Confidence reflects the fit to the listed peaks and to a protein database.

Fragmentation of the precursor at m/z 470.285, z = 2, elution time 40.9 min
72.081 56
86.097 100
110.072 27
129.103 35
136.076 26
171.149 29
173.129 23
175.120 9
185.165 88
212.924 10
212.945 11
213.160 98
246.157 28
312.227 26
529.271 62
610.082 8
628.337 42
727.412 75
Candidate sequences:
- IVVVGPEAR | 0.99
Mods: none
Calculated mass: 938.5549 Da
Intensity explained: 78%
Backbone bonds with an ion: 5 of 8
Stretches of unproven order: I1-V2, G5-E7
Ions assigned: Imm-V at 72.08, Imm-L/I at 86.10, y1 at 175.12, a2 at 185.17, b2 at 213.16, y2 at 246.16, b3 at 312.23, y5 at 529.27, y6 at 628.34, y7 at 727.41

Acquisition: The specimen is from Microbacterium sp. Recorded for this sample: strain: Viu2A. Protein digestion was performed with trypsin. The spectra were recorded on Q Exactive HF.